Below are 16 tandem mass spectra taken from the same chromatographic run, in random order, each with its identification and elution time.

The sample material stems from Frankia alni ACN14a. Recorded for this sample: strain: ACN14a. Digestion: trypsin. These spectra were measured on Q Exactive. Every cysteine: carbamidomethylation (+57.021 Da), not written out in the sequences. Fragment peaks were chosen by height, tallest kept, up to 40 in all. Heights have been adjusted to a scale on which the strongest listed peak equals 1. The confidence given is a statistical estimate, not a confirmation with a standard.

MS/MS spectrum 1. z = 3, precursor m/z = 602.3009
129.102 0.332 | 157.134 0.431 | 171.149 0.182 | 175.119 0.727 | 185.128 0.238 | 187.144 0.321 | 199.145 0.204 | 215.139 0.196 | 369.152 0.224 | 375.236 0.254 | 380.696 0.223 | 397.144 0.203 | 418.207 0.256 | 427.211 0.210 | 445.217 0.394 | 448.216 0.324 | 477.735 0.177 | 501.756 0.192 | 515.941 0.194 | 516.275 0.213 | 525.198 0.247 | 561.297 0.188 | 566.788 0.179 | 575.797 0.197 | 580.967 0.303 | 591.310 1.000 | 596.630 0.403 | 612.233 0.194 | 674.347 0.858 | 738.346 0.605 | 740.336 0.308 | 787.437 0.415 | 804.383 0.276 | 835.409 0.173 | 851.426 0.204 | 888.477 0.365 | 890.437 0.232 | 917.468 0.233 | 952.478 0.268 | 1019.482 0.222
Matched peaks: 175.119 (y1), 187.144 (internal LT-CO), 215.139 (internal LT), 369.152 (a4), 375.236 (y3), 397.144 (b4), 418.207 (b8-H2O^2+), 427.211 (b8^2+), 477.735 (b9^2+), 515.941 (y13^3+), 516.275 (y13^3+ 13C), 525.198 (b5), 580.967 (prec-CH4SO^3+), 591.310 (y5), 596.630 (prec-NH3^3+), 612.233 (b6), 674.347 (y6-CH4SO), 738.346 (y6), 740.336 (b7), 835.409 (b8-H2O), 851.426 (y7), 888.477 (y8-CH4SO), 952.478 (y8)
Suggested sequence: SGDHQSKLTLM(+15.99)SESLR
Assignment confidence: almost certain
Other contenders: none in contention
Probable co-eluting peptide: EHRLSHELENIGTDR [z=3] - 448.216 (y4), 561.297 (y5), 804.383 (y7), 917.468 (y8)
Retention time: 23.3 min

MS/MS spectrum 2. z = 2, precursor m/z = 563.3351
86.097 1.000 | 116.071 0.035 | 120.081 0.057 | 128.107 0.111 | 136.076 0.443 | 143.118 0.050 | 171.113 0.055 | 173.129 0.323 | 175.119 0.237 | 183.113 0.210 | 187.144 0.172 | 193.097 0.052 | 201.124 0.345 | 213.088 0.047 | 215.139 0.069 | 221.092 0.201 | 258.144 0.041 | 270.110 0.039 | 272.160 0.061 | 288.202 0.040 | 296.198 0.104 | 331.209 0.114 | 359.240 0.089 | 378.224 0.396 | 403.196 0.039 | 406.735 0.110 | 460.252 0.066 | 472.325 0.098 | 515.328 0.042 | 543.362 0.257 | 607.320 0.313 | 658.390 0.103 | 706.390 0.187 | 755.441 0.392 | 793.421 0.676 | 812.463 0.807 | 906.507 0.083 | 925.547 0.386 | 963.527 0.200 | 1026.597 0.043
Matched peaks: 86.097 (imm. L/I), 143.118 (internal LG-CO), 171.113 (internal LG), 173.129 (a2), 175.119 (y1), 183.113 (b2-H2O), 187.144 (internal TL-CO), 201.124 (b2), 213.088 (internal PD), 215.139 (internal TL), 270.110 (internal GPD), 272.160 (internal TLG), 288.202 (y2), 296.198 (b3-H2O), 359.240 (y3), 378.224 (y7^2+), 406.735 (y8^2+), 472.325 (y4), 543.362 (y5), 658.390 (y6), 755.441 (y7), 812.463 (y8), 925.547 (y9), 1026.597 (y10)
Suggested sequence: VTLGPDALALR
Assignment confidence: almost certain
Other contenders: none in contention
Probable co-eluting peptide: YGISVFEGVR [z=2] - 221.092 (b2), 331.209 (y3), 460.252 (y4), 607.320 (y5), 706.390 (y6), 793.421 (y7), 906.507 (y8), 963.527 (y9)
Retention time: 49.6 min

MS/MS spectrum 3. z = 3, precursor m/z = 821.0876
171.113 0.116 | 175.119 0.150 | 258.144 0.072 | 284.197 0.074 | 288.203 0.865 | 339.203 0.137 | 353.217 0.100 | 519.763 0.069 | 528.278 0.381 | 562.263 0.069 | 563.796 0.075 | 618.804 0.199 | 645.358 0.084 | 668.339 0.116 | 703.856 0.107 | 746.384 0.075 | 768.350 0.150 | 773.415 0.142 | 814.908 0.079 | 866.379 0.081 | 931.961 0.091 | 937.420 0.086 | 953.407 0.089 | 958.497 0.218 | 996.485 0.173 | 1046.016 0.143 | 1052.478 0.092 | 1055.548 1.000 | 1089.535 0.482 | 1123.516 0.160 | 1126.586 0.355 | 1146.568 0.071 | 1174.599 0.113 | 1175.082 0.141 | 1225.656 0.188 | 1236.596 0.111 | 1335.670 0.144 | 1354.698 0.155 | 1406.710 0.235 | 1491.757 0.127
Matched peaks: 171.113 (b2), 175.119 (y1), 258.144 (internal GIS), 284.197 (b3), 288.203 (y2), 353.217 (b4-H2O), 519.763 (y9-NH3^2+), 528.278 (y9^2+), 563.796 (y10^2+), 618.804 (b11^2+), 645.358 (y5), 668.339 (b12^2+), 703.856 (b13^2+), 746.384 (y13^2+), 773.415 (y6), 814.908 (y14^2+), 931.961 (y16^2+), 958.497 (y8), 996.485 (y17^2+), 1046.016 (y18^2+), 1055.548 (y9), 1089.535 (y19^2+), 1126.586 (y10), 1225.656 (y11), 1236.596 (b11), 1335.670 (b12), 1354.698 (y12), 1406.710 (b13), 1491.757 (y13)
Suggested sequence: LGISVEFSHHEVAPGQQEIDLR
Assignment confidence: almost certain
Other contenders: none in contention
Retention time: 44.8 min

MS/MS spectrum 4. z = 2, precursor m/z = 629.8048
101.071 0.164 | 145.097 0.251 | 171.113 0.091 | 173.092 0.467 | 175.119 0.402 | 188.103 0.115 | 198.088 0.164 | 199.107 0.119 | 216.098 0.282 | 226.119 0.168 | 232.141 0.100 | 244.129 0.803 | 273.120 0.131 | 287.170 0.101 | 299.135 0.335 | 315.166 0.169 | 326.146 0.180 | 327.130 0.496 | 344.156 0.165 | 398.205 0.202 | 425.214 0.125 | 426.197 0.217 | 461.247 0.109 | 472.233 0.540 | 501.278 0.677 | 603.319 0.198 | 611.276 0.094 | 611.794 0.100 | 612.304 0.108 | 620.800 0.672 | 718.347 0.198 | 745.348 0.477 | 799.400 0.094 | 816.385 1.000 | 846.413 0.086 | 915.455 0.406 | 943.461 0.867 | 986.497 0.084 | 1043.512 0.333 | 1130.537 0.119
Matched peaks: 101.071 (a1), 145.097 (internal AT-CO), 171.113 (internal AV), 173.092 (internal AT), 175.119 (y1), 188.103 (a2), 198.088 (b2-H2O), 216.098 (b2), 232.141 (y2), 273.120 (b3), 315.166 (internal SGAV), 326.146 (b4-H2O), 327.130 (b4-NH3), 344.156 (b4), 425.214 (b5-H2O), 426.197 (b5-NH3), 501.278 (y5), 611.276 (b7-H2O), 620.800 (prec-H2O^2+), 745.348 (y7), 816.385 (y8), 915.455 (y9), 986.497 (y10), 1043.512 (y11), 1130.537 (y12)
Suggested sequence: QSGAVADEPATGR
Assignment confidence: almost certain
Other contenders: none in contention
Retention time: 14.5 min

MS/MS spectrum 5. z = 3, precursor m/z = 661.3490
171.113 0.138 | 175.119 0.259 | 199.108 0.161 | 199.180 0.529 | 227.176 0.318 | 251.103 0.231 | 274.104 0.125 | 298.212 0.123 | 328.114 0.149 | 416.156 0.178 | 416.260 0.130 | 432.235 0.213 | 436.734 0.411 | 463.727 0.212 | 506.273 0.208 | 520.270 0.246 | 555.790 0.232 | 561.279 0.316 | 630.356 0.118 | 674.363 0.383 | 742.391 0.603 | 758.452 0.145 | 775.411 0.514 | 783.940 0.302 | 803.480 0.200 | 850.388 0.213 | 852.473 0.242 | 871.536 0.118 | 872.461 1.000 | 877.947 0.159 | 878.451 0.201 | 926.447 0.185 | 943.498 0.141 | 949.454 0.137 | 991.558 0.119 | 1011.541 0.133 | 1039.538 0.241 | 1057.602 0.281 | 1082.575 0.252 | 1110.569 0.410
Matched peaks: 171.113 (internal GL), 175.119 (y1), 199.108 (internal PT), 251.103 (a2), 416.156 (b3), 432.235 (y3), 436.734 (y7^2+), 463.727 (b8^2+), 520.270 (b9^2+), 555.790 (b10^2+), 561.279 (y4), 674.363 (y5), 775.411 (y6), 783.940 (y14^2+), 852.473 (y15^2+), 872.461 (y7), 926.447 (b8), 943.498 (y8), 1011.541 (a9), 1039.538 (b9), 1082.575 (a10), 1110.569 (b10)
Suggested sequence: DYHLRPSGLAPTIEAWR
Assignment confidence: almost certain
Other contenders: none in contention
Retention time: 47.0 min

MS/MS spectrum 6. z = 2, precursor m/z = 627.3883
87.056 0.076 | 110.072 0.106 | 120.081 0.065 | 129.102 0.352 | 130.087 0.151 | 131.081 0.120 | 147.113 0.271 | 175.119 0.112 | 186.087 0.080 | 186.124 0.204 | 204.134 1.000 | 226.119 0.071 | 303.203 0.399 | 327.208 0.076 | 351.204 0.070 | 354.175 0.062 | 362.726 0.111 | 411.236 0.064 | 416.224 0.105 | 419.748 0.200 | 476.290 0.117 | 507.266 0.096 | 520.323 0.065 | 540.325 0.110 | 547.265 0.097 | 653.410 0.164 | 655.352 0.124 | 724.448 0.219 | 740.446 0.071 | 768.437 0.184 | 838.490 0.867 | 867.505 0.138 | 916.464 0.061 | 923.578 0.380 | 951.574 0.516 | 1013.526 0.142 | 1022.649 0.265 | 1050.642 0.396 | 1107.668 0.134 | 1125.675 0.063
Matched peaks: 87.056 (imm. N), 129.102 (y1-H2O), 130.087 (y1-NH3), 147.113 (y1), 186.087 (internal AN), 186.124 (y2-H2O), 204.134 (y2), 303.203 (y3), 362.726 (b7^2+), 411.236 (b8-NH3^2+), 419.748 (b8^2+), 476.290 (b9^2+), 540.325 (b5), 653.410 (b6), 724.448 (b7), 838.490 (b8), 923.578 (a9), 951.574 (b9), 1022.649 (a10), 1050.642 (b10), 1107.668 (b11)
Suggested sequence: GRLNVLANIVGK
Assignment confidence: almost certain
Other contenders: none in contention
Retention time: 42.9 min

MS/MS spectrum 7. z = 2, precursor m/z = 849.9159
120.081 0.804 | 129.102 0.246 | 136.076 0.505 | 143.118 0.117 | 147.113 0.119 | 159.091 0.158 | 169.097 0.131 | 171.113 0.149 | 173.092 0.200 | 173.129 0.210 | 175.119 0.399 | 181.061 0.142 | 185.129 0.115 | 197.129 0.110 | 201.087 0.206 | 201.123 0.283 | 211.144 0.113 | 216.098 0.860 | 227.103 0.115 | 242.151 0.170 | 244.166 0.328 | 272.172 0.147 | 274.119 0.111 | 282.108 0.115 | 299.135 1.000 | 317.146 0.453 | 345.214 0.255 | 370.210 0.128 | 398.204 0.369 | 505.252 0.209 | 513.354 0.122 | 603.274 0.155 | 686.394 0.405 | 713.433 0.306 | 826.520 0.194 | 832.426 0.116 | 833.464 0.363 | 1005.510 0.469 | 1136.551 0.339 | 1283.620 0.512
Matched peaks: 120.081 (imm. F), 129.102 (y1-H2O), 147.113 (y1), 173.129 (internal TV-CO), 201.123 (internal TV), 211.144 (internal PL), 216.098 (b2), 244.166 (y2), 299.135 (b3-H2O), 317.146 (b3), 345.214 (y3), 398.204 (b4-H2O), 686.394 (y6), 833.464 (y7), 1005.510 (y9), 1136.551 (y10), 1283.620 (y11)
Suggested sequence: SQTVFMGDFPLMTPK
Assignment confidence: almost certain
Other contenders: none in contention
Retention time: 57.0 min

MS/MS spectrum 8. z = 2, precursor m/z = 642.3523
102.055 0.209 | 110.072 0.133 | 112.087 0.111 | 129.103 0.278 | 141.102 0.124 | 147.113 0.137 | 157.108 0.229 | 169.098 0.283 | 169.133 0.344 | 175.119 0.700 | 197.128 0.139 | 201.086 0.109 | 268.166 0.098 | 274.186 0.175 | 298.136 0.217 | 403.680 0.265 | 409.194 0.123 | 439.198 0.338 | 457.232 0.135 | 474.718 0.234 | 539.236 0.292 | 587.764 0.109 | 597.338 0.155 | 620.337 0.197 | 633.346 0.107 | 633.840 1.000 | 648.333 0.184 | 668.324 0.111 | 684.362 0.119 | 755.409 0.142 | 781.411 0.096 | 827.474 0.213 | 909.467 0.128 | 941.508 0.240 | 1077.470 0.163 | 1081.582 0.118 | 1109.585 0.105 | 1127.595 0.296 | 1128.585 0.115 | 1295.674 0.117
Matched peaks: 112.087 (imm. R-NH3), 157.108 (y1-H2O), 175.119 (y1), 274.186 (y2), 457.232 (b3), 633.346 (prec-H2O^2+), 633.840 (prec-NH3^2+), 668.324 (b5), 781.411 (b6), 827.474 (y7), 909.467 (b7), 941.508 (y8), 1109.585 (b9), 1127.595 (y9)
Suggested sequence: RWNPNIQTVR
Assignment confidence: almost certain
Other contenders: none in contention
Retention time: 26.8 min

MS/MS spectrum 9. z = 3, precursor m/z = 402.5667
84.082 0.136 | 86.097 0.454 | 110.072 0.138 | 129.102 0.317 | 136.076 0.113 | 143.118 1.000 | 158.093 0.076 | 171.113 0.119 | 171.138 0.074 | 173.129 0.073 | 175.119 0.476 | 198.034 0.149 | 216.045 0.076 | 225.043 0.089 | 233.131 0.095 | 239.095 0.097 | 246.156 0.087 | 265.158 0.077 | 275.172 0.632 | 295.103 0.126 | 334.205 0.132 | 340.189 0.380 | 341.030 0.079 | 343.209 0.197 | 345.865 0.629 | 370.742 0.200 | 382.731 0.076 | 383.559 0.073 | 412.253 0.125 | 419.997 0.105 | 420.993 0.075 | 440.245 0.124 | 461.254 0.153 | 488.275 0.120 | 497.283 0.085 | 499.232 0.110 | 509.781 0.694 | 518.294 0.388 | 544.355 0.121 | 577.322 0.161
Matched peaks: 86.097 (imm. L/I), 143.118 (a2), 158.093 (y1-NH3), 171.113 (b2), 175.119 (y1), 246.156 (y2), 334.205 (y6^2+), 343.209 (y3), 345.865 (y9^3+), 383.559 (y10^3+), 412.253 (y7^2+), 461.254 (y8-NH3^2+), 509.781 (y9-NH3^2+), 518.294 (y9^2+)
Suggested sequence: GLPDRPARPAR
Assignment confidence: almost certain
Other contenders: none in contention
Retention time: 12.2 min

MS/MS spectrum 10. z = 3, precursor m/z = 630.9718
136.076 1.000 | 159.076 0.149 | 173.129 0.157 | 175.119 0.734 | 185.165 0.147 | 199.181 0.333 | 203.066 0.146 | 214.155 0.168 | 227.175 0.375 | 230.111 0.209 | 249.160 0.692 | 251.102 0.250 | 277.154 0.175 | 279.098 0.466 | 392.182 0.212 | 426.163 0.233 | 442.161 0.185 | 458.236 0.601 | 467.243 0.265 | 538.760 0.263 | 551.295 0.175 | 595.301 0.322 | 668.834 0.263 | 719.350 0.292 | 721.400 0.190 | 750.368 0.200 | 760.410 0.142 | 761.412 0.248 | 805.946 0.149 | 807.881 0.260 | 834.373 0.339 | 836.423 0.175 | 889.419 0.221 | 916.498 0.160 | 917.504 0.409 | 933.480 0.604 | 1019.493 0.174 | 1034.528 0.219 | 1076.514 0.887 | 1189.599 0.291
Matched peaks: 136.076 (imm. Y), 175.119 (y1), 249.160 (a2), 251.102 (internal YD-CO), 277.154 (b2), 279.098 (internal YD), 392.182 (b3), 426.163 (internal DYF), 442.161 (internal YDY), 458.236 (y4), 538.760 (y10^2+), 595.301 (y11^2+), 668.834 (y12^2+), 719.350 (y6), 750.368 (y13^2+), 807.881 (y14^2+), 834.373 (y7), 889.419 (y15^2+), 1019.493 (y9), 1076.514 (y10), 1189.599 (y11)
Suggested sequence: IYDYFLGGKDNFPADR
Assignment confidence: almost certain
Other contenders: none in contention
Probable co-eluting peptide: ILTPDAVTGFAR [z=2] - 227.175 (b2), 551.295 (y5), 721.400 (y7), 836.423 (y8), 933.480 (y9), 1034.528 (y10)
Retention time: 49.1 min

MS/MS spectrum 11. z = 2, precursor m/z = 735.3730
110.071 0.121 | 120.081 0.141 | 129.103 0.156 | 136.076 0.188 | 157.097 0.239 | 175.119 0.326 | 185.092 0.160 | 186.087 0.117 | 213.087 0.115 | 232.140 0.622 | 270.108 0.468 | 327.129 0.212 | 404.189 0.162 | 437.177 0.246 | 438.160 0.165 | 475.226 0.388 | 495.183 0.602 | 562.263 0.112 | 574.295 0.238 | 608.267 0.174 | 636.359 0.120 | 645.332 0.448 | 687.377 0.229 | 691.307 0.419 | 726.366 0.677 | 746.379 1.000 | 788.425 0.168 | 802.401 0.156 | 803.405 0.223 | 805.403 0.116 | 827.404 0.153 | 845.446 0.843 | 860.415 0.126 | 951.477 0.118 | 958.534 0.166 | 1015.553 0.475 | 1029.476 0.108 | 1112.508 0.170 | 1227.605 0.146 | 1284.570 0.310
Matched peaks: 175.119 (y1), 185.092 (internal PD-CO), 186.087 (b2), 213.087 (internal PD), 232.140 (y2), 270.108 (internal GPD), 327.129 (internal GGPD), 404.189 (y4), 437.177 (b5-H2O), 438.160 (b5-NH3), 475.226 (y5), 495.183 (b6-NH3), 574.295 (y6), 608.267 (b7-NH3), 645.332 (y7), 726.366 (prec-H2O^2+), 746.379 (y8), 845.446 (y9), 958.534 (y10), 1015.553 (y11)
Suggested sequence: QGGPDGLVTAVAGDGR
Assignment confidence: almost certain
Other contenders: none in contention
Retention time: 42.0 min

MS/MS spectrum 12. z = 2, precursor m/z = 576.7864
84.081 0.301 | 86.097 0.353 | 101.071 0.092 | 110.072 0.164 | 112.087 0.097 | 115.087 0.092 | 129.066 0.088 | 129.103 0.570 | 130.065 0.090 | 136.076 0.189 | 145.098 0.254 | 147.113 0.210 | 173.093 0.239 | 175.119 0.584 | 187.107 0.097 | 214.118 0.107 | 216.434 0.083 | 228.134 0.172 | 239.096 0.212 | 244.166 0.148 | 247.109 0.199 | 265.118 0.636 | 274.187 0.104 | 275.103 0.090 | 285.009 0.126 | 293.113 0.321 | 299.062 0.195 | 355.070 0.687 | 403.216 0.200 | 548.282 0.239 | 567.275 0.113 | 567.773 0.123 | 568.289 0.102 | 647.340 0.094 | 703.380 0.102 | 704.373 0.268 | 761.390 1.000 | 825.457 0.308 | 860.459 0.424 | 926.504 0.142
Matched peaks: 112.087 (imm. R-NH3), 136.076 (imm. Y), 175.119 (y1), 214.118 (internal VN), 265.118 (a2), 275.103 (b2-H2O), 293.113 (b2), 548.282 (y5), 704.373 (y7), 761.390 (y8), 860.459 (y9)
Suggested sequence: EYVGGVNTGTR
Assignment confidence: almost certain
Other contenders: none in contention
Retention time: 22.4 min

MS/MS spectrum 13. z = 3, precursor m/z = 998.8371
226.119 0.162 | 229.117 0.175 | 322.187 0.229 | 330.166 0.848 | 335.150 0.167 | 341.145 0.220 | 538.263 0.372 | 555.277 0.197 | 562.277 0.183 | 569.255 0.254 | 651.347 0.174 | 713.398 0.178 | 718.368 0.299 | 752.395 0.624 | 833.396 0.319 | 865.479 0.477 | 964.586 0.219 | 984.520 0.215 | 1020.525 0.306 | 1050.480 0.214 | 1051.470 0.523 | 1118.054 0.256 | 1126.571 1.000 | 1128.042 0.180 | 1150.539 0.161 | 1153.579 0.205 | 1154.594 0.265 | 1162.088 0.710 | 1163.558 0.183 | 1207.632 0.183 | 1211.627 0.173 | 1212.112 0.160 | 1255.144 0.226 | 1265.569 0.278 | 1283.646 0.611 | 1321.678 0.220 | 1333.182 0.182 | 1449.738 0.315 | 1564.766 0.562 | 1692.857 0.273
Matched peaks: 226.119 (y3^2+), 229.117 (internal VE), 322.187 (y2), 330.166 (b3), 538.263 (y4), 555.277 (b6-H2O), 651.347 (y5), 752.395 (y6), 865.479 (y7), 1020.525 (y17^2+), 1118.054 (y19-NH3^2+), 1126.571 (y19^2+), 1153.579 (y20-NH3^2+), 1162.088 (y20^2+), 1207.632 (y10), 1211.627 (y21^2+), 1255.144 (y22^2+), 1283.646 (y23^2+), 1321.678 (y11), 1333.182 (y24^2+), 1449.738 (y12), 1564.766 (y13), 1692.857 (y14)
Suggested sequence: TVEVGSVAPDFSLKDQNNEVITLSEFR
Assignment confidence: almost certain
Other contenders: none in contention
Retention time: 55.6 min

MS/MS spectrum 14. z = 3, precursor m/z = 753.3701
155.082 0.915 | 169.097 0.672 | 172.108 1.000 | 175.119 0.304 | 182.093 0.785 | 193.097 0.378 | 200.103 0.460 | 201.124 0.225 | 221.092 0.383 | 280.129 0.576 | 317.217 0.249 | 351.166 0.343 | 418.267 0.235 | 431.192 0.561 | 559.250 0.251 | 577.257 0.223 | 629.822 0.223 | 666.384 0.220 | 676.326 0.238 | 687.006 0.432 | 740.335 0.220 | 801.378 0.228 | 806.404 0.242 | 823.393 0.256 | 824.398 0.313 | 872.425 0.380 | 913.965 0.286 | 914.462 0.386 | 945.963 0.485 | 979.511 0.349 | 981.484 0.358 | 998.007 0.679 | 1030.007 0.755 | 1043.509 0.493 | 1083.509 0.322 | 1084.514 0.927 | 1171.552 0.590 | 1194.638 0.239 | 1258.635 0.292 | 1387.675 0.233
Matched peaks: 169.097 (internal AP), 172.108 (a2), 182.093 (b2-H2O), 200.103 (b2), 201.124 (y4-NH3^2+), 280.129 (b3-NH3), 317.217 (y3), 351.166 (b4-NH3), 418.267 (y4), 431.192 (internal PAFD), 559.250 (internal PAFDQ), 629.822 (y11^2+), 666.384 (y6), 687.006 (y18^3+), 740.335 (b7-H2O), 806.404 (y14-NH3^2+), 872.425 (y15^2+), 913.965 (y16-CH4SO^2+), 914.462 (y16-CH4SO^2+ 13C), 945.963 (y16^2+), 979.511 (y9-CH4SO), 981.484 (y17^2+), 998.007 (y18-CH4SO^2+), 1030.007 (y18^2+), 1043.509 (y9), 1194.638 (y11-CH4SO), 1258.635 (y11), 1387.675 (y12)
Suggested sequence: QAPAFDQLESKTEM(+15.99)FTTGIK
Assignment confidence: almost certain
Other contenders: none in contention
Retention time: 50.8 min

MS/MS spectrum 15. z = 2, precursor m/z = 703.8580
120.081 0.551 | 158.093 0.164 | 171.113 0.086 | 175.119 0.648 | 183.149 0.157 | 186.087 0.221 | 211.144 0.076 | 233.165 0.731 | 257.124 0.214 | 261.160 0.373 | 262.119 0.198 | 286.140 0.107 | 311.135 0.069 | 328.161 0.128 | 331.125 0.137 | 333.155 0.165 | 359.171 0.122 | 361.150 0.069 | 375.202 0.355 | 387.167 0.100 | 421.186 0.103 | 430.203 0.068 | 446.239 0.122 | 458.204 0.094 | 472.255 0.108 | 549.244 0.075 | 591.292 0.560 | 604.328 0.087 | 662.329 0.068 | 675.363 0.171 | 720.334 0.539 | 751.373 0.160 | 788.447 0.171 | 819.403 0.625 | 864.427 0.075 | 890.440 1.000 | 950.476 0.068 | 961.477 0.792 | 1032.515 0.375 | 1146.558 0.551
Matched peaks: 120.081 (imm. F), 158.093 (y1-NH3), 171.113 (internal AV), 175.119 (y1), 186.087 (internal NA), 233.165 (a2), 257.124 (internal NAA), 261.160 (b2), 262.119 (internal FN), 286.140 (internal VEG), 328.161 (internal NAAA), 333.155 (internal FNA), 375.202 (b3), 421.186 (y3), 446.239 (b4), 591.292 (y5), 720.334 (y6), 819.403 (y7), 890.440 (y8), 961.477 (y9), 1032.515 (y10), 1146.558 (y11)
Suggested sequence: LFNAAAVEGIMDR
Assignment confidence: almost certain
Other contenders: none in contention
Retention time: 54.1 min

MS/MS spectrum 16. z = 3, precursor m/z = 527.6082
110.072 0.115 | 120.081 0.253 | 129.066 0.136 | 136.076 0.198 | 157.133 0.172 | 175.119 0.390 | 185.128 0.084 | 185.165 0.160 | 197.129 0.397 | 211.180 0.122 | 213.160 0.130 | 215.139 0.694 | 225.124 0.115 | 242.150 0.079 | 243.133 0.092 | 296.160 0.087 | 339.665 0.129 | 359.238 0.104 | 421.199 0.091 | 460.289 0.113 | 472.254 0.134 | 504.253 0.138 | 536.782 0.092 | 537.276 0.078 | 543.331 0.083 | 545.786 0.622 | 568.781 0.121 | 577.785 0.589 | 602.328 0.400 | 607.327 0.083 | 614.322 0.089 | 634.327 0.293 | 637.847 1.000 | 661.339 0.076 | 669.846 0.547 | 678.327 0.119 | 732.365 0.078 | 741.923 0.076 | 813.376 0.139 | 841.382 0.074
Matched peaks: 120.081 (imm. F), 157.133 (internal IA-CO), 175.119 (y1), 185.128 (internal IA), 215.139 (a2), 225.124 (b2-H2O), 243.133 (b2), 296.160 (b3-H2O), 359.238 (y3), 460.289 (y4), 472.254 (y8-CH4SO^2+), 504.253 (y8^2+), 545.786 (y9-CH4SO^2+), 568.781 (y9-H2O^2+), 577.785 (y9^2+), 602.328 (y10-CH4SO^2+), 607.327 (y5), 634.327 (y10^2+), 637.847 (y11-CH4SO^2+), 661.339 (y11-NH3^2+), 669.846 (y11^2+)
Suggested sequence: EIALFREDM(+15.99)TALR
Assignment confidence: almost certain
Other contenders: none in contention
Retention time: 44.0 min